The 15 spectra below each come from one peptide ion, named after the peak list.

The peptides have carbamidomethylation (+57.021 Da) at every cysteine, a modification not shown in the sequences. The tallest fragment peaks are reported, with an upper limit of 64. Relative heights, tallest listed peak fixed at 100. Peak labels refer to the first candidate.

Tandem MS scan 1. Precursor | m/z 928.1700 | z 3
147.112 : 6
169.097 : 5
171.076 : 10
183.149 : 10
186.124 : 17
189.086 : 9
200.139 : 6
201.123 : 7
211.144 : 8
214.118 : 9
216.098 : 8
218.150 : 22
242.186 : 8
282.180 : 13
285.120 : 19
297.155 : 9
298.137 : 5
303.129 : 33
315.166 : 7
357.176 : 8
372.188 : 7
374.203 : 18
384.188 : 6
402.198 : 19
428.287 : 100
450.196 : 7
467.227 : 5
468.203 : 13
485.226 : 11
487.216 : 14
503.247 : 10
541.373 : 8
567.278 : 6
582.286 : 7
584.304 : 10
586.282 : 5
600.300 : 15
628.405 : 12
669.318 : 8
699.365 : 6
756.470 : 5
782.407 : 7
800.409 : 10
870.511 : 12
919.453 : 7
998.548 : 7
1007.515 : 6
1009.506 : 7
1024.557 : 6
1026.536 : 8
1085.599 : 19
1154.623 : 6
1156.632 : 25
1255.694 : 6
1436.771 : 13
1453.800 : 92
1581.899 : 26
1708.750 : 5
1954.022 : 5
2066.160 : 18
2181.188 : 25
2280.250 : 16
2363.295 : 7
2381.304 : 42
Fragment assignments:
147.112  y1
218.150  y2
428.287  y4
541.373  y5
628.405  y6
756.470  y7
870.511  y8
998.548  y9
1085.599  y10
1156.632  y11
1255.694  y12
1453.800  y14
1581.899  y15
2066.160  y21
2181.188  y22
2280.250  y23
2381.304  y24
189.086  b2
303.129  b3
402.198  b4
503.247  b5
200.139  y2-H2O
201.123  y2-NH3
1436.771  y14-NH3
2363.295  y24-H2O
171.076  b2-H2O
285.120  b3-H2O
384.188  b4-H2O
584.304  b6-H2O
374.203  a4
183.149  int(LP-CO)
186.124  int(NV-CO)
211.144  int(LP)
214.118  int(NV)
216.098  int(TN)
242.186  int(LK)
282.180  int(PIA)
297.155  int(TNV-H2O)
315.166  int(TNV)
Sequence: STNVTVDSGGGLLKPTVASQNQSLPIAK (near certain, 99%)

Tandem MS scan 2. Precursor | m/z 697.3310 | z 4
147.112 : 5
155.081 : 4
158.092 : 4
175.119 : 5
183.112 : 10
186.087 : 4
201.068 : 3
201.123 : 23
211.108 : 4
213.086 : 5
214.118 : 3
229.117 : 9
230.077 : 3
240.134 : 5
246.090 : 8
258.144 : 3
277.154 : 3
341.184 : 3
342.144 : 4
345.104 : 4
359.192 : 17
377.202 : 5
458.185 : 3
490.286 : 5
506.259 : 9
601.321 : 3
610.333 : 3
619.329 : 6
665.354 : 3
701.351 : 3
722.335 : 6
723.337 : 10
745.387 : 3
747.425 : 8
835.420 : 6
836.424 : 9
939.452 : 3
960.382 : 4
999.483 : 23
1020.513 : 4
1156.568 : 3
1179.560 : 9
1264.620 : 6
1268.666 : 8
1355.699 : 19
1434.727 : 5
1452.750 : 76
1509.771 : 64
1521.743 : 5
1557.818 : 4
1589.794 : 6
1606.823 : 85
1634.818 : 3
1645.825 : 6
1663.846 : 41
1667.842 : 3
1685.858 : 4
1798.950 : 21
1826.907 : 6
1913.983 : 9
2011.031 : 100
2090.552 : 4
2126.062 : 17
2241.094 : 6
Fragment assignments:
175.119  y1
999.483  y8
1268.666  y10
1355.699  y11
1452.750  y12
1509.771  y13
1606.823  y14
1663.846  y15
1826.907  y16
258.144  b2
960.382  b8
158.092  y1-NH3
1434.727  y12-H2O
1589.794  y14-NH3
1645.825  y15-H2O
240.134  b2-H2O
359.192  a3
155.081  int(GP)
183.112  int(SL-H2O)
201.123  int(SL)
214.118  int(NV)
230.077  int(ND)
Sequence: EKETNDENYGPGPSLRPPNVACWR (very likely, 90%)
Probably co-isolated: EVMNADDPDLQRPDEEAIKEITEK (4+, m/z 697.09): y1 147.112, b2 229.117, y3 377.202, y4 490.286, y5 619.329, y6 747.425, y13 1557.818, y14 1685.858, y15 1798.950, y16 1913.983, y17 2011.031, y18 2126.062, y19 2241.094

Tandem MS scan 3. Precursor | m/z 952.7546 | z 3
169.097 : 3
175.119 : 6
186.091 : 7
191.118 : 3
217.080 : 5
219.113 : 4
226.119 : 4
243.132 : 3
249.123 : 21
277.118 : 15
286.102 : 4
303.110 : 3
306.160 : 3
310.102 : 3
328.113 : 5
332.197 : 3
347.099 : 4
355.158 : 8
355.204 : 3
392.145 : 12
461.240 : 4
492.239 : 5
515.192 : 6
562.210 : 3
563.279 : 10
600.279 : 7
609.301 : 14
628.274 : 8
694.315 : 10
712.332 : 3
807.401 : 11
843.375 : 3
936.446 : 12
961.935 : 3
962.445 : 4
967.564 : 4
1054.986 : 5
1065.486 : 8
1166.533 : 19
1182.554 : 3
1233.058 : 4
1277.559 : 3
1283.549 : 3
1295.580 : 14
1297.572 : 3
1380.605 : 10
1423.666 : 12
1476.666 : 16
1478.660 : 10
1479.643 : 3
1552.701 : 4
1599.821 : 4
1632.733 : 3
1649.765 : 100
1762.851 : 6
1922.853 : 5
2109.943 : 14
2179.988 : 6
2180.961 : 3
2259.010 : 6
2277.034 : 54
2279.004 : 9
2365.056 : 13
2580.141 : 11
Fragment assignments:
175.119  y1
306.160  y2
492.239  y3
563.279  y4
694.315  y5
807.401  y6
936.446  y7
1065.486  y8
1166.533  y9
1295.580  y10
1423.666  y11
712.332  y11++
1552.701  y12
1649.765  y13
1762.851  y14
961.935  y15++
1054.986  y17++
2179.988  y18
2277.034  y19
1233.058  y21++
2580.141  y22
277.118  b2
392.145  b3
1277.559  y10-H2O
1632.733  y13-NH3
2259.010  y19-H2O
562.210  b5-H2O
249.123  a2
169.097  int(PA)
217.080  int(DT)
226.119  int(PAG)
243.132  int(EL)
347.099  int(GEC)
515.192  int(PAGEC)
628.274  int(PAGECL)
962.445  y15++ isotope
Sequence: FEDTSPAGECLPEKETEELMAWMR (near certain, 99%)

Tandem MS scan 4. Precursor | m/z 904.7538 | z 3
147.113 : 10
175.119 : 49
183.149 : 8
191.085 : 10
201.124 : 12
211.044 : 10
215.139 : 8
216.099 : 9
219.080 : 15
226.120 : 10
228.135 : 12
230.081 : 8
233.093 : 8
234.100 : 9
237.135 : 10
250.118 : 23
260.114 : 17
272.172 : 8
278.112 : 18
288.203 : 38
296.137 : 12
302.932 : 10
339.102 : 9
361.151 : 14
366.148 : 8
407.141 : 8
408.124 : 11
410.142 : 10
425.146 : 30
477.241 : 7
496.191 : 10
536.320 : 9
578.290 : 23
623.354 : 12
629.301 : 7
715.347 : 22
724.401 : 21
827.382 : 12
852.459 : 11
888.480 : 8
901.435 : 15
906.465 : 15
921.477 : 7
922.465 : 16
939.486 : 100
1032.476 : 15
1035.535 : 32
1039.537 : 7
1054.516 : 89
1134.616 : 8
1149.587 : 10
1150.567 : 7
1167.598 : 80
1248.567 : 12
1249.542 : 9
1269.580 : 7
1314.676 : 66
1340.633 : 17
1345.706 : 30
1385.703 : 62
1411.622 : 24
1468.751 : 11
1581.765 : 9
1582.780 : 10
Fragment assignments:
175.119  y1
477.241  y4
578.290  y5
715.347  y6
901.435  y7
1032.476  y8
1248.567  y10
1411.622  y11
296.137  b3
629.301  b6
1269.580  b23++
Sequence: GTHYGLLANSSSIYSEMWHTQSSR (very likely, 90%)

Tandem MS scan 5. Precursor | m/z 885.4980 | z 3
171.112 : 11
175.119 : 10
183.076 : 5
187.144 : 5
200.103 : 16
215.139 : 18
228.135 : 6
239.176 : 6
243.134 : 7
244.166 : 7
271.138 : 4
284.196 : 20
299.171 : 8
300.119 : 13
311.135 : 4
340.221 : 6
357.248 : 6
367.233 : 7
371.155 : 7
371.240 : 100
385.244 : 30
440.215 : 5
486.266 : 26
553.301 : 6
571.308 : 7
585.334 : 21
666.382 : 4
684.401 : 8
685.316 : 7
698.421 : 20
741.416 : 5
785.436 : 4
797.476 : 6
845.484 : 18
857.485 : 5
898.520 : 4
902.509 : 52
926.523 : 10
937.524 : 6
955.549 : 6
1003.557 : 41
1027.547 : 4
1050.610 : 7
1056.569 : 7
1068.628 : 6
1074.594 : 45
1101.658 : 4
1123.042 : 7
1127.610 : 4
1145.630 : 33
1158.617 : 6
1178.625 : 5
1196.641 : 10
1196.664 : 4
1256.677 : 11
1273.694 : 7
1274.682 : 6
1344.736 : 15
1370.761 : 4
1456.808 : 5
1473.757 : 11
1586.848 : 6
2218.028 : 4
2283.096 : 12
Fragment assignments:
175.119  y1
371.240  y3
486.266  y4
585.334  y5
698.421  y6
845.484  y7
902.509  y8
1003.557  y9
1074.594  y10
1145.630  y11
1273.694  y12
1344.736  y13
1473.757  y14
1586.848  y15
171.112  b2
284.196  b3
385.244  b4
741.416  b8
955.549  b10
1068.628  b11
1127.610  y11-H2O
367.233  b4-H2O
1050.610  b11-H2O
357.248  a4
187.144  int(LT-CO)
200.103  int(AQ)
215.139  int(LT)
243.134  int(LE)
271.138  int(AQA)
571.308  int(PSTATL)
Sequence: GLLTPSTATLLLEAQAATGFLVDPVR (near certain, 99%)

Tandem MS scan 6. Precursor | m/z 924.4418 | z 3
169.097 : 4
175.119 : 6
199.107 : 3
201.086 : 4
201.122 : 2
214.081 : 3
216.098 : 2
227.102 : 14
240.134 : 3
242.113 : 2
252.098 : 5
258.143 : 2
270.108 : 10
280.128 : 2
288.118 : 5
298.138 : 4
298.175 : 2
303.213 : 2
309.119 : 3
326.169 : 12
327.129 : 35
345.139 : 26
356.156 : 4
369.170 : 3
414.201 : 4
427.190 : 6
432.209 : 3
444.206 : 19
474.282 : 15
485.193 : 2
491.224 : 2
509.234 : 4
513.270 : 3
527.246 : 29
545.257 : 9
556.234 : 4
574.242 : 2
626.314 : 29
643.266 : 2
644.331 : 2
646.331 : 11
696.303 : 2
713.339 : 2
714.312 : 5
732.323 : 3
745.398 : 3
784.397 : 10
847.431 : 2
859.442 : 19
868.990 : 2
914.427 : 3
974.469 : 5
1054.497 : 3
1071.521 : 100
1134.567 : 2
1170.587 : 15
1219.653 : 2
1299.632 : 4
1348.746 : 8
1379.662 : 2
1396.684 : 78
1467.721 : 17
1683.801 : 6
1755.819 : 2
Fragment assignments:
175.119  y1
474.282  y3
646.331  y5
745.398  y6
859.442  y7
974.469  y8
1071.521  y9
1170.587  y10
1299.632  y11
1396.684  y12
1467.721  y13
1683.801  y15
201.086  b2
288.118  b3
345.139  b4
444.206  b5
545.257  b6
1054.497  y9-NH3
1379.662  y12-NH3
270.108  b3-H2O
327.129  b4-H2O
527.246  b6-H2O
626.314  b7-H2O
713.339  b8-H2O
169.097  int(AP)
199.107  int(PE-CO)
201.122  int(VT)
216.098  int(ASG)
227.102  int(PE)
240.134  int(GVT-H2O)
258.143  int(GVT)
280.128  int(EAP-H2O)
298.138  int(EAP)
326.169  int(PEV)
Sequence: (+42.01)-ASSGVTVSASGAASEAPEVPDNVGDWLR (near certain, 99%)

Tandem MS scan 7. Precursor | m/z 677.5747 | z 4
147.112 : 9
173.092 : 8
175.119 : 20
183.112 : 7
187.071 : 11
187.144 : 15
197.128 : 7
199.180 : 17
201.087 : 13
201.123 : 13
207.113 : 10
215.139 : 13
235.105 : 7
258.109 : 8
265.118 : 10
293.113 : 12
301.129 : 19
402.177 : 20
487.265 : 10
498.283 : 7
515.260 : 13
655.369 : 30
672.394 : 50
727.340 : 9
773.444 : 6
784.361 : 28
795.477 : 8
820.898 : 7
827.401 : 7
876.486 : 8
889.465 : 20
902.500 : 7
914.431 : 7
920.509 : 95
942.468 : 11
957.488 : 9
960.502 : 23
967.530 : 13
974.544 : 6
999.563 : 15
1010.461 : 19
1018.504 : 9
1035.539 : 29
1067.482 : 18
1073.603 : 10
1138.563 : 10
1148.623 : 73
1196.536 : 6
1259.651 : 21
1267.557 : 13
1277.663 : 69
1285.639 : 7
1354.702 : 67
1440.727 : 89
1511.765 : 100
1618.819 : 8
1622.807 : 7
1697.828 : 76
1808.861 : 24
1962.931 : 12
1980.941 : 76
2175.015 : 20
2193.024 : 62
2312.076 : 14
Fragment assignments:
175.119  y1
672.394  y5
773.444  y6
920.509  y7
1035.539  y8
1148.623  y9
1277.663  y10
1440.727  y11
1511.765  y12
1697.828  y14
1980.941  y17
2193.024  y19
215.139  b2
515.260  b4
727.340  b6
784.361  b7
1010.461  b9
1067.482  b10
1267.557  b12
655.369  y5-NH3
902.500  y7-H2O
1018.504  y8-NH3
1259.651  y10-H2O
1622.807  y13-H2O
1808.861  y15-H2O
1962.931  y17-H2O
2175.015  y19-H2O
2312.076  y20-H2O
197.128  b2-H2O
187.144  a2
487.265  a4
173.092  int(EA-CO)
187.071  int(EG)
201.087  int(EA)
258.109  int(GEA)
265.118  int(TY)
293.113  int(YE)
301.129  int(YH)
402.177  int(TYH)
498.283  int(PPFR)
Sequence: ITYHPDGPEGEAYEIDFTPPFRR (near certain, 99%)

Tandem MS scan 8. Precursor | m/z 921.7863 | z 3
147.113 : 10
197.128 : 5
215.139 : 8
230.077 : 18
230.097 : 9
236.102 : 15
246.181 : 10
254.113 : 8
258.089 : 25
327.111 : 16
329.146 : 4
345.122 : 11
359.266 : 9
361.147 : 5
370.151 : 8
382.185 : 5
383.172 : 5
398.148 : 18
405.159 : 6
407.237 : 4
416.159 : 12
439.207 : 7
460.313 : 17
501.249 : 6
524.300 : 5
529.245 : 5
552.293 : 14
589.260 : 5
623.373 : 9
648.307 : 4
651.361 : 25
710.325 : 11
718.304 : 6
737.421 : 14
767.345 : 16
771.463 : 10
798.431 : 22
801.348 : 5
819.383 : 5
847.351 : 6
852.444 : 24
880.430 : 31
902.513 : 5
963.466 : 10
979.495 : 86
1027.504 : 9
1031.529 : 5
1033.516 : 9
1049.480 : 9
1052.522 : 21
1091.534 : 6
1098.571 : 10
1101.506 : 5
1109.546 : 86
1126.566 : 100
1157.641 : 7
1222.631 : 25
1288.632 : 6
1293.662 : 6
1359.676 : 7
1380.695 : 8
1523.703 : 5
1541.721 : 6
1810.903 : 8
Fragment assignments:
147.113  y1
246.181  y2
359.266  y3
460.313  y4
623.373  y5
737.421  y6
852.444  y7
1052.522  y9
1109.546  y10
1222.631  y11
1293.662  y12
1380.695  y13
1027.504  y19++
230.077  b2
329.146  b3
710.325  b6
767.345  b7
880.430  b8
979.495  b9
1126.566  b10
1541.721  b14
963.466  y8-H2O
1091.534  y10-H2O
1523.703  b14-H2O
1098.571  a10
197.128  int(VP)
215.139  int(TL)
230.097  int(PC-CO)
258.089  int(PC)
327.111  int(PCS-H2O)
345.122  int(PCS)
382.185  int(PFH)
405.159  int(FPC)
407.237  int(HGIV)
416.159  int(PCSA)
439.207  int(PFHG)
529.245  int(PCSAL)
552.293  int(PFHGI)
651.361  int(PFHGIV)
Sequence: DNVPFHGIVFPCSALGAEDNYTLVK (near certain, 99%)

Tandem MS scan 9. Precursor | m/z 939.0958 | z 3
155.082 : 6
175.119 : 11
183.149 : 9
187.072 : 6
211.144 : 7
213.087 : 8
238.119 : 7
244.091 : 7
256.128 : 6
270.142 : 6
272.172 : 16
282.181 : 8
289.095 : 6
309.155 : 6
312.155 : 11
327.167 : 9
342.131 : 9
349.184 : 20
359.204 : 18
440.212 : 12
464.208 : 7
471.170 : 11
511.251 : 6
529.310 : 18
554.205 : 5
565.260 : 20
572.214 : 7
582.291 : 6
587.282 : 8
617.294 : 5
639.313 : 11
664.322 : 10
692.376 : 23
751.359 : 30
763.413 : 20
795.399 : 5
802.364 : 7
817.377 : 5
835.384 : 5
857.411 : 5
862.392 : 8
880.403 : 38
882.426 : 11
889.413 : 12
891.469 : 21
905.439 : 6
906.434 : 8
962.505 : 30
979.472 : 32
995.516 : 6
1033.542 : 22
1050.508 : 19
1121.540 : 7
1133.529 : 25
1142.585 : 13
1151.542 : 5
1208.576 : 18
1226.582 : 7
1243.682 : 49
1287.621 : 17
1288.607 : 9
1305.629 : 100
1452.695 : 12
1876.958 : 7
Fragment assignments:
175.119  y1
272.172  y2
359.204  y3
529.310  y5
692.376  y6
763.413  y7
891.469  y8
962.505  y9
1033.542  y10
1243.682  y12
270.142  b3-H2O
282.181  int(PLA)
342.131  int(PDE)
471.170  int(PDEE)
Sequence: SSLCQYMMPDEETPLAAQAYGLSPR (very likely, 90%)

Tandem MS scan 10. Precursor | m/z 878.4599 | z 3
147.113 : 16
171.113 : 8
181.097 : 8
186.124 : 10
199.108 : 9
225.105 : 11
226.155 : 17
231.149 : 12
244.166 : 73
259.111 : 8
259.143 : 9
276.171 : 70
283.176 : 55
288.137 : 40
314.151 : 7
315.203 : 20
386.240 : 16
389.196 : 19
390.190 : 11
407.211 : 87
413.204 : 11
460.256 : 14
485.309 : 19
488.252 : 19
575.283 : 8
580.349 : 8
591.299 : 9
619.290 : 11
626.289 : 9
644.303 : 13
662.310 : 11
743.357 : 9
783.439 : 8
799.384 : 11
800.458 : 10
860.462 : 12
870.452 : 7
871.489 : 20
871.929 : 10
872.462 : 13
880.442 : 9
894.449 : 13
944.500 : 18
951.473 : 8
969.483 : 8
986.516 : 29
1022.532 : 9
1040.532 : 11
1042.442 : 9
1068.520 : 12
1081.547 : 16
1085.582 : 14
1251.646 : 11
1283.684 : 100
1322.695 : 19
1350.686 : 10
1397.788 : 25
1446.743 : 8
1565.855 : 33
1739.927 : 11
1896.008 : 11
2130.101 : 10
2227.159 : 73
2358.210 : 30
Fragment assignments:
147.113  y1
244.166  y2
315.203  y3
386.240  y4
485.309  y5
800.458  y8
871.489  y9
986.516  y10
1085.582  y11
1283.684  y13
1565.855  y16
1739.927  y18
1896.008  y20
2130.101  y22
2227.159  y23
2358.210  y24
276.171  b2
407.211  b3
591.299  b5
894.449  b8
1068.520  b10
1350.686  b13
226.155  y2-H2O
969.483  y10-NH3
259.143  b2-NH3
389.196  b3-H2O
1322.695  a13
872.462  p-H2O+++
171.113  int(VA)
181.097  int(PT-H2O)
186.124  int(GK)
199.108  int(PT)
283.176  int(PGK)
413.204  int(PTVD)
488.252  int(PSFGV)
575.283  int(PSFGVS)
580.349  int(PGKPTV)
Sequence: FKMPSFGVSSPGKPTVDASLDVAAPK (near certain, 99%)

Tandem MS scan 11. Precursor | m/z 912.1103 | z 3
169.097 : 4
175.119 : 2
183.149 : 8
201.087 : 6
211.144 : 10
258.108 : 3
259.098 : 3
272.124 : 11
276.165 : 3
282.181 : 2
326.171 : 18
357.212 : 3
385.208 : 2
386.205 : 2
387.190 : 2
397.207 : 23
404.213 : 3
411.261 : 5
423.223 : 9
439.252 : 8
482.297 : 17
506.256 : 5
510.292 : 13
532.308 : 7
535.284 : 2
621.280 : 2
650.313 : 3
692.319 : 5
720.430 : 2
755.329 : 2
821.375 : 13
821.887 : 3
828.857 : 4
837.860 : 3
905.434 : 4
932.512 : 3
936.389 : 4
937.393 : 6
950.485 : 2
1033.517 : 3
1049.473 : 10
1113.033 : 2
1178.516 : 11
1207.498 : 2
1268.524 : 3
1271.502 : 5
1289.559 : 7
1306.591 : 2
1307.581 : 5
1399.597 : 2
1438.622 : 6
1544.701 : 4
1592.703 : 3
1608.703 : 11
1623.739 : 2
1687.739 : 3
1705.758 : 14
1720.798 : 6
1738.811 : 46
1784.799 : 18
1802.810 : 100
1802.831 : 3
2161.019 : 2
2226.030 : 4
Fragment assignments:
404.213  y3
532.308  y4
1268.524  y10
1608.703  y13
1705.758  y14
1802.810  y15
169.097  b2
282.181  b3
397.207  b4
510.292  b5
720.430  b7
932.512  b9
386.205  y3-H2O
387.190  y3-NH3
1544.701  y13-CH4SO
1687.739  y14-H2O
1738.811  y15-CH4SO
1784.799  y15-H2O
2161.019  y19-CH4SO
482.297  a5
183.149  int(PL-CO)
211.144  int(PL)
258.108  int(QE)
326.171  int(PLD)
423.223  int(PIPD)
439.252  int(PLDI)
535.284  int(PPPKD)
650.313  int(PPPKDD)
Sequence: APLDIPIPDPPPKDDEM(+15.99)ETDKQEK (very likely, 90%)

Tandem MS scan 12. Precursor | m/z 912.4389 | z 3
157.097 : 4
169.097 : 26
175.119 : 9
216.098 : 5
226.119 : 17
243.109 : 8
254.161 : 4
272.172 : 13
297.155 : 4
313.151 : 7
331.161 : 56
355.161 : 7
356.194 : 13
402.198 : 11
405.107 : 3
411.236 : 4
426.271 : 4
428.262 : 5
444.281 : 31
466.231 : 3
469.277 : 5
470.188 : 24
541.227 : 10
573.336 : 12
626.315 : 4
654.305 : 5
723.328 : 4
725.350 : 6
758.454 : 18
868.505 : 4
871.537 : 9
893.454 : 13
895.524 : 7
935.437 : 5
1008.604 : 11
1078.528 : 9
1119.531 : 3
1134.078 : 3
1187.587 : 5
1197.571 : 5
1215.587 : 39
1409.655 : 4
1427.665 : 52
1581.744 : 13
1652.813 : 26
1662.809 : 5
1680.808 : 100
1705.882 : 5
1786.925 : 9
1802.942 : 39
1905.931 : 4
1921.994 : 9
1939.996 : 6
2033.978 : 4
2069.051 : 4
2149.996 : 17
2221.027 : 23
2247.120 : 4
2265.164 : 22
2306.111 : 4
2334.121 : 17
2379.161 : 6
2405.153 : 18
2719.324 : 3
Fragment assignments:
331.161  y4
402.198  y5
254.161  b2
893.454  b9
1078.528  b11
1215.587  b12
1427.665  b14
1581.744  b16
1680.808  b17
1905.931  b19
2149.996  b21
2221.027  b22
2334.121  b23
2405.153  b24
216.098  y3-H2O
313.151  y4-H2O
1197.571  b12-H2O
1409.655  b14-H2O
1662.809  b17-H2O
1187.587  a12
1652.813  a17
2306.111  a23
157.097  int(GV)
169.097  int(PA)
226.119  int(PQ)
297.155  int(APAG)
355.161  int(PQE)
466.231  int(PDPGV)
470.188  int(PQED)
541.227  int(PQEDA)
654.305  int(PQEDAL)
Sequence: RPAAPSTPDNAHPDPGVPQEDALAPAGS (very likely, 90%)

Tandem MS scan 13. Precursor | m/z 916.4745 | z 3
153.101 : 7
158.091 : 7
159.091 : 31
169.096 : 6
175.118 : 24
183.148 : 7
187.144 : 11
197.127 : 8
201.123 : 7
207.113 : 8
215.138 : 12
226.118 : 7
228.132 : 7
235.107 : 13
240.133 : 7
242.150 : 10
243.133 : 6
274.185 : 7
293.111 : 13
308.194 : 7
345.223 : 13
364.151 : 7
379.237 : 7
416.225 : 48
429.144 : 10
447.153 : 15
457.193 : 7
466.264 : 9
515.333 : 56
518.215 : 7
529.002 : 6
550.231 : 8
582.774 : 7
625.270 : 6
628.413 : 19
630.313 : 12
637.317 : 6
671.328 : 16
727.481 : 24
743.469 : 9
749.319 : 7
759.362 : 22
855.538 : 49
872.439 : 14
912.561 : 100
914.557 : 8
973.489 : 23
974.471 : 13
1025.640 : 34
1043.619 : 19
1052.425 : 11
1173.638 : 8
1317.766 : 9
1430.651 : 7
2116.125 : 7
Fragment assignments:
175.118  y1
274.185  y2
345.223  y3
515.333  y5
628.413  y6
727.481  y7
855.538  y9
912.561  y10
1025.640  y11
1317.766  y13
749.319  b7
1052.425  b10
1430.651  b14
158.091  y1-NH3
207.113  int(FS-CO)
215.138  int(EL-CO)
228.132  int(LGG)
235.107  int(FS)
242.150  int(GLA)
243.133  int(EL)
293.111  int(YE)
308.194  int(PPI)
364.151  int(AYE)
159.091  imm. W
Sequence: VDFSGGWSDTPPIAYELGGAVLGLAVR (very likely, 90%)

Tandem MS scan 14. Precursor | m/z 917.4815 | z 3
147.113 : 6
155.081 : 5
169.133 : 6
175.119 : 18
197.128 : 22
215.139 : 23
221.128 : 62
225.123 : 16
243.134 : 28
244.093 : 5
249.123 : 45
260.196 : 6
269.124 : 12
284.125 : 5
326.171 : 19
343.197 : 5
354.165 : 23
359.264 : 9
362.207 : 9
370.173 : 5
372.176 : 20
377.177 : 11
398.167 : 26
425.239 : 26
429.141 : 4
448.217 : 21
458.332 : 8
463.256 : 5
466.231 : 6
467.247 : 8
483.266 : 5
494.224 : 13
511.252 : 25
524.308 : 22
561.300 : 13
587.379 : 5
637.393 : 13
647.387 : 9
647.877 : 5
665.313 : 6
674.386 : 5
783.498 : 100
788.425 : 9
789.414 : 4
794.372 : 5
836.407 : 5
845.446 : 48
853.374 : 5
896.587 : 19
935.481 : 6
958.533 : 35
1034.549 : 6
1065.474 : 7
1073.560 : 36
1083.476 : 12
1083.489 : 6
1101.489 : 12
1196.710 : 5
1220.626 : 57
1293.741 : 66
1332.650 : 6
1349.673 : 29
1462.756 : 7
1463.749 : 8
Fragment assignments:
147.113  y1
260.196  y2
359.264  y3
458.332  y4
587.379  y5
783.498  y7
896.587  y8
1293.741  y12
249.123  b2
362.207  b3
463.256  b4
665.313  b6
1101.489  b10
1034.549  y20-H2O++
794.372  b7-H2O
1083.476  b10-H2O
221.128  a2
269.124  int(PGN)
326.171  int(PVE)
343.197  int(TGIA)
370.173  int(TPGN)
398.167  int(PGNE)
425.239  int(PVEV)
511.252  int(PGNEI)
524.308  int(PVEVV)
637.393  int(PVEVVL)
Sequence: TFITSDFMTGIAATPGNEIPVEVVLK (near certain, 99%)

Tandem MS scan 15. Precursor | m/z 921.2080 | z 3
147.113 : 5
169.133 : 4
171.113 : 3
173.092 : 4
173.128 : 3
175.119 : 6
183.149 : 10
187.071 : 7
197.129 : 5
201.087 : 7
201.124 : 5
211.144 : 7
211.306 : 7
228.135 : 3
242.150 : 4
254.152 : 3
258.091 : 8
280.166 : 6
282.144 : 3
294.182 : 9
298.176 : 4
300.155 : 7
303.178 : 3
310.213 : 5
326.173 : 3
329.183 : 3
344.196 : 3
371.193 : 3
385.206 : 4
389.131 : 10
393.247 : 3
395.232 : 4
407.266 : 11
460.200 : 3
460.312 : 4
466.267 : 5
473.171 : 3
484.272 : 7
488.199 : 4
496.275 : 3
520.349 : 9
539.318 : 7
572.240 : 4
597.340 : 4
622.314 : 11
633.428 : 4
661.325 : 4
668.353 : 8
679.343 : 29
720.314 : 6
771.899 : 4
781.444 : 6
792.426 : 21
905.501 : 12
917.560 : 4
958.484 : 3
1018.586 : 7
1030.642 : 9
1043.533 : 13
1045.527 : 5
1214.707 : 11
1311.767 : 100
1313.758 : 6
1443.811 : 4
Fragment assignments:
147.113  y1
622.314  y6
679.343  y7
792.426  y8
905.501  y9
1018.586  y10
1214.707  y12
1311.767  y13
201.087  b2
300.155  b3
484.272  b5
344.196  y4-H2O
661.325  y7-H2O
282.144  b3-H2O
395.232  b4-H2O
466.267  b5-H2O
781.444  b8-H2O
173.092  a2
169.133  int(PV-CO)
171.113  int(AV)
173.128  int(LS-CO)
183.149  int(PL-CO)
197.129  int(PV)
201.124  int(LS)
211.144  int(PL)
242.150  int(IQ)
280.166  int(PLS-H2O)
294.182  int(PPV)
298.176  int(PLS)
310.213  int(PVL)
329.183  int(SIQ)
407.266  int(LPPV)
520.349  int(PPVLI)
539.318  int(PLSIQ)
633.428  int(PPVLII)
Sequence: EAVLAITTPLSIQLPPVLIIGPYGTGK (very likely, 90%)

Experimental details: The material is from Cricetulus griseus. The study asks why mutant Chinese hamster ovary cells (CHO-MG) take up less polyamine and resist the polyamine synthesis inhibitor MGBG. Label-free membrane proteomics compared four biological replicates each of wild-type CHO and CHO-MG cells, alongside genome sequencing and knockdown or complementation of ATP13A3. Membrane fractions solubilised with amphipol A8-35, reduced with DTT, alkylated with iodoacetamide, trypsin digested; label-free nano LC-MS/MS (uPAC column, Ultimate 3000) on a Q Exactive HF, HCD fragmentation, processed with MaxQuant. Protein cleavage by trypsin. Instrument = Q Exactive HF. Peaks come from MaxQuant's processed lists, in which most multiply charged fragments are given as 1+.